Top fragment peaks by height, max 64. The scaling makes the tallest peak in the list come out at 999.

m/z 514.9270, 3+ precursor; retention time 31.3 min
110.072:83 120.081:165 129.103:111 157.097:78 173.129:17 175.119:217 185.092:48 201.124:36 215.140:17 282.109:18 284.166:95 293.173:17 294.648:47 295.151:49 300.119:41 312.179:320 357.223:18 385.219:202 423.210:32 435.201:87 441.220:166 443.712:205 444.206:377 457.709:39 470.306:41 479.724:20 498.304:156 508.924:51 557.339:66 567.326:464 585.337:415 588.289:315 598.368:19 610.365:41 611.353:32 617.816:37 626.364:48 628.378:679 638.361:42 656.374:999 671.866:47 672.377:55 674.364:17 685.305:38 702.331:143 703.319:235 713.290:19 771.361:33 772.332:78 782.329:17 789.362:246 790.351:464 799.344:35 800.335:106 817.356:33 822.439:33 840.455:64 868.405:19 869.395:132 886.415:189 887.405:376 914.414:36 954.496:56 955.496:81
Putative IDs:
1) RVEISAPSN(deam)FEHR | highly likely
Modifications: deamidation on N9
Chemical formula: C66H103N21O22
Calculated mass: 1541.7587 Da
Error: +0.3 ppm
Source protein: Serine/threonine-protein kinase PAK 4 (PAK4, O96013)
Position in protein: 8-20
Protein's organism: Homo sapiens
Stretches of unproven order: R1-E3
Peak identities:
110.072 83 imm H
120.081 165 b(2)-NH3^2+
129.103 111 ?
157.097 78 int(PS-CO)
173.129 17 int(IS-CO)
175.119 217 y(1)
185.092 48 int(PS)
201.124 36 int(IS)
215.140 17 ?
282.109 18 int(PSN(deam)-H2O)
284.166 95 b(5)-H2O^2+
293.173 17 b(5)^2+
294.648 47 y(4)^2+
295.151 49 y(2)-NH3
300.119 41 int(PSN(deam))
312.179 320 y(2)
357.223 18 a(3)
385.219 202 b(3)
423.210 32 y(3)-H2O
435.201 87 y(7)-H2O^2+
441.220 166 y(3)
443.712 205 ?
444.206 377 y(7)^2+
457.709 39 ?
470.306 41 a(4)
479.724 20 y(8)^2+
498.304 156 b(4)
508.924 51 prec-H2O^3+
557.339 66 a(5)
567.326 464 b(5)-H2O
585.337 415 b(5)
588.289 315 y(4)
598.368 19 ?
610.365 41 ?
611.353 32 ?
617.816 37 ?
626.364 48 ?
628.378 679 a(6)
638.361 42 b(6)-H2O
656.374 999 b(6)
671.866 47 ?
672.377 55 ?
674.364 17 ?
685.305 38 y(5)-H2O
702.331 143 ?
703.319 235 y(5)
713.290 19 int(PSN(deam)FEH)
771.361 33 ?
772.332 78 y(6)-H2O
782.329 17 ?
789.362 246 ?
790.351 464 y(6)
799.344 35 ?
800.335 106 ?
817.356 33 ?
822.439 33 b(8)-H2O
840.455 64 b(8)
868.405 19 ?
869.395 132 y(7)-H2O
886.415 189 ?
887.405 376 y(7)
914.414 36 ?
954.496 56 ?
955.496 81 b(9)

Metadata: Sampled organism(s): Homo sapiens. Peptides were produced with trypsin as the protease. Dissociation method: HCD.